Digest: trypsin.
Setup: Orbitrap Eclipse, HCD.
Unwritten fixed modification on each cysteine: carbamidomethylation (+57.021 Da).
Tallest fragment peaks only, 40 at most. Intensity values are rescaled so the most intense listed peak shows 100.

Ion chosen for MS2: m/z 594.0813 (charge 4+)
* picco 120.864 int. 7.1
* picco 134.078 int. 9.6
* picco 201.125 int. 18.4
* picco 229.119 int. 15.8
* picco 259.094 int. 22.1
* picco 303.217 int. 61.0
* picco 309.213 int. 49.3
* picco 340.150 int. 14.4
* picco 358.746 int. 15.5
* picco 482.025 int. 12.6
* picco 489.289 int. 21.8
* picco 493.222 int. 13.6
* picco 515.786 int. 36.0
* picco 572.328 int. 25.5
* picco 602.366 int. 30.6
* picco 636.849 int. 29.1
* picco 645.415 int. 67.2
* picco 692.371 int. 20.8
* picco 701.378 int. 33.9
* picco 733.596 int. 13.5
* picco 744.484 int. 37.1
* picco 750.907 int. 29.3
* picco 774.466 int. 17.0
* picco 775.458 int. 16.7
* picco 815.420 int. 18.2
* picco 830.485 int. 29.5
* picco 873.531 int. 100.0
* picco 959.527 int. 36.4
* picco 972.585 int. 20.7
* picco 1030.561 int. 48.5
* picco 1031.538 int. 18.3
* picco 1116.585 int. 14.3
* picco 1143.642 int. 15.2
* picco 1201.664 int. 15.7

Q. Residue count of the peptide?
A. 20 residues in total.

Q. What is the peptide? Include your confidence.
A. {"VLRYLVEVEELAEEVLADKR": "near certain, 99%"}

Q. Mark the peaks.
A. 201.13 is internal-VE-CO; 229.12 is internal-VE; 259.09 is internal-EE; 303.22 is y2; 489.29 is y4; 515.79 is y9++; 572.33 is y10++; 602.37 is y5; 636.85 is y11++; 645.42 is b5; 692.37 is y12-H2O++; 701.38 is y12++; 744.48 is b6; 750.91 is y13++; 815.42 is y14++; 830.49 is y7; 873.53 is b7; 959.53 is y8; 972.59 is b8; 1030.56 is y9; 1143.64 is y10

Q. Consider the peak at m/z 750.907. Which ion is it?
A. m/z 750.907 represents y13++, namely the last 13 residues (VEELAEEVLADKR), charge 2+.

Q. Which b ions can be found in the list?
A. b5, b6, b7 and b8.

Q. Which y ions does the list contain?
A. y2, y4, y5, y7, y8, y9, y10, y11, y12, y13 and y14.